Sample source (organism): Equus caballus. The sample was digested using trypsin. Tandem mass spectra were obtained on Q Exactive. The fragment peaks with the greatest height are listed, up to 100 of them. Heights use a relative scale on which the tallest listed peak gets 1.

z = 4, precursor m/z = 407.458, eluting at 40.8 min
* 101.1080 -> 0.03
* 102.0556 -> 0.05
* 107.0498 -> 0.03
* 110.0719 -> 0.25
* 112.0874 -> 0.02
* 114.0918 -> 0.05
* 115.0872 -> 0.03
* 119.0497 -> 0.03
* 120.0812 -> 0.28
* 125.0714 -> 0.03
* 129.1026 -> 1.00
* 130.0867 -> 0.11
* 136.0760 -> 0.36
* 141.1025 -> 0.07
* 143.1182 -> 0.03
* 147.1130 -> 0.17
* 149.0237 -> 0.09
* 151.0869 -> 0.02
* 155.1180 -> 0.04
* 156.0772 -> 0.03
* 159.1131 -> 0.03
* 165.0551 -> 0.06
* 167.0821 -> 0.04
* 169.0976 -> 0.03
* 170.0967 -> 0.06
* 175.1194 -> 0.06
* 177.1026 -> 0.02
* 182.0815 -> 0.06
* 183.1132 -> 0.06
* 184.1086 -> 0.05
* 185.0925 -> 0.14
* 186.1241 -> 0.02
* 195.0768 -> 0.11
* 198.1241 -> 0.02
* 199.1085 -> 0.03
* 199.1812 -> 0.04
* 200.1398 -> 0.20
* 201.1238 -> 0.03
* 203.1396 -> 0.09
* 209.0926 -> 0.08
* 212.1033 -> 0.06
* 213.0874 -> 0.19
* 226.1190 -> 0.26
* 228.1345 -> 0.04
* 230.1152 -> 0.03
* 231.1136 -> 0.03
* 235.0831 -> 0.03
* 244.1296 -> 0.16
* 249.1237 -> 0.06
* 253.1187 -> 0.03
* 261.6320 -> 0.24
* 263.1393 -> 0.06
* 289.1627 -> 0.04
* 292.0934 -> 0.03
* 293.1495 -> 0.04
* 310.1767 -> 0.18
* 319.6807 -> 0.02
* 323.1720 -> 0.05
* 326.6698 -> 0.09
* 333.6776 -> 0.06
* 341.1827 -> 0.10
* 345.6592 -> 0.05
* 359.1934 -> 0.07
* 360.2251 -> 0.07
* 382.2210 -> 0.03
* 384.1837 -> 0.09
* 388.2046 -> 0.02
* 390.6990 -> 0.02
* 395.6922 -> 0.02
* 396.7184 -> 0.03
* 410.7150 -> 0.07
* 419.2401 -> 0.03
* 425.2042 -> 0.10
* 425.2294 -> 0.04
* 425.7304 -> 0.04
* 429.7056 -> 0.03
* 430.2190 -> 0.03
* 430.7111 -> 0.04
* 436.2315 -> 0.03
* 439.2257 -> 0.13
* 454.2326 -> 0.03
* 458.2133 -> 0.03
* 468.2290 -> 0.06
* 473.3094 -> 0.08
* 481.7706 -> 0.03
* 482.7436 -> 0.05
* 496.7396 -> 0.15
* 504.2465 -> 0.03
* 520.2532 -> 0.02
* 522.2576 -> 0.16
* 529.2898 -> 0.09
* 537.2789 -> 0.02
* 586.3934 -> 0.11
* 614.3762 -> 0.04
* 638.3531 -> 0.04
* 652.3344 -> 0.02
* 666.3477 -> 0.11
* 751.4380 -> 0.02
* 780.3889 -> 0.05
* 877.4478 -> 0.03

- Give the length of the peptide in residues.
  The peptide is 14 residues long.

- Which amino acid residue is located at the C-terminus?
  That is tyrosine (Y).

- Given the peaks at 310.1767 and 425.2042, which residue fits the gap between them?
  The separation is 115.0275, consistent with aspartate (D) at residue mass 115.0269.

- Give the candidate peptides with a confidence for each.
  - DPNHFRPAGLPDKY (confidence 99%)

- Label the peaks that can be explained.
  136.0760: Imm-Y
120.0812: Imm-F
226.1190: internal-PAG
110.0719: Imm-H
261.6320: y4^2+
213.0874: b2
310.1767: y2
522.2576: y4
496.7396: b9^2+
185.0925: a2
195.0768: b2-H2O
341.1827: internal-PDK
425.2042: y3
384.1837: b6^2+
468.2290: b8^2+
182.0815: y1
293.1495: y2-NH3
504.2465: y4-H2O
101.1080: Imm-K
382.2210: internal-RPAG
253.1187: y4-NH3^2+
112.0874: Imm-R-NH3
652.3344: internal-PNHFR

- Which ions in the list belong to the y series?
  y1, y2, y3 and y4.

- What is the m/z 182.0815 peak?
  The peak at m/z 182.0815 belongs to y1, i.e. the last residue (Y), charge 1+.

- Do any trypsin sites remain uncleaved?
  Yes, 1: after K13.